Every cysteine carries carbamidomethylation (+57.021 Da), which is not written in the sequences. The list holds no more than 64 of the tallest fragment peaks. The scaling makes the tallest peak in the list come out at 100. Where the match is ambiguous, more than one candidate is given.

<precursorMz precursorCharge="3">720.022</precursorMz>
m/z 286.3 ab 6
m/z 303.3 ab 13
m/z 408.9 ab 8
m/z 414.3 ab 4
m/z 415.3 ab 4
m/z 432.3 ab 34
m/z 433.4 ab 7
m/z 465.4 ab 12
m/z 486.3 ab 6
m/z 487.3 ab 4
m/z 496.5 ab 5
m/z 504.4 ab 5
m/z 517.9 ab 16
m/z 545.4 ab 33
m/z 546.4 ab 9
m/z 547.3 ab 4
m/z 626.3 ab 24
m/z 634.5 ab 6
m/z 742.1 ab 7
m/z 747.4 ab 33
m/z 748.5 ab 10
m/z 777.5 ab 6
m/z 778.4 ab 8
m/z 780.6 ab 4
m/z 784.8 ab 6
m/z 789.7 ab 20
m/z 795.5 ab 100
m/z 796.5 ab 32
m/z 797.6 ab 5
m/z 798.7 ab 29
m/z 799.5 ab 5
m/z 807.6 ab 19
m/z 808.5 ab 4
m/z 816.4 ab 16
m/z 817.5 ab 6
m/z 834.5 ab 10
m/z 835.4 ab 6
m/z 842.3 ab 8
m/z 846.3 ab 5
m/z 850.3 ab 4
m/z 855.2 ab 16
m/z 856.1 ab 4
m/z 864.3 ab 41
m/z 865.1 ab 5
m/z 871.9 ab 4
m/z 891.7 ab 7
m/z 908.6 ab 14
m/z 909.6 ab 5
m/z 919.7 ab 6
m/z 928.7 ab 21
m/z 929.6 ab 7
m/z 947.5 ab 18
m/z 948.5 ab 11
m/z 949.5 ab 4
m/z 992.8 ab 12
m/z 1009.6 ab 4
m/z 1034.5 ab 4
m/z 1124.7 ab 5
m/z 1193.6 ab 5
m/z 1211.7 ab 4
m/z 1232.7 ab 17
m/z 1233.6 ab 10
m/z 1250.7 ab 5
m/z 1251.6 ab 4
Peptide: HAYDFISLSDTISYLEQR
Chance of being right: 99%
Modifications: none | Formula: C97H144N24O32 | Theoretical neutral mass: 2157.0378 Da | Matched intensity: 77% | Bonds covered: 11 of 17 | Residues whose order the peaks leave open: H1-I6, S13-Y14
Interpreted peaks:
mz,ion
303.3,y2
432.3,y3
545.4,y4
795.5,y6
908.6,y7
1009.6,y8
1124.7,y9
1211.7,y10
747.4,b6
834.5,b7
947.5,b8
1034.5,b9
517.9,b9^2
1250.7,b11
807.6,b14^2
864.3,b15^2
928.7,b16^2
992.8,b17^2
286.3,y2-17
414.3,y3-18
777.5,y6-18
778.4,y6-17
1193.6,y10-18
816.4,b7-18
1232.7,b11-18
798.7,b14-18^2
855.2,b15-18^2
433.4,y3 M+1
546.4,y4 M+1
748.5,b6 M+1
796.5,y6 M+1
817.5,b7-18 M+1
835.4,b7 M+1
909.6,y7 M+1
948.5,b8 M+1
1233.6,b11-18 M+1
1251.6,b11 M+1

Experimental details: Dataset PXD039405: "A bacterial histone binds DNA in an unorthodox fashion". Sample details: organism: Bdellovibrio bacteriovorus; material: cells; extract: sucrose gradient top fraction (soluble cytosolic proteins); method: LTQ Orbitrap Velos, CID, 120 min stepped gradient. Digest: trypsin. The technique used to fragment the peptides was CID. Fragment tolerance: 0.5 m/z.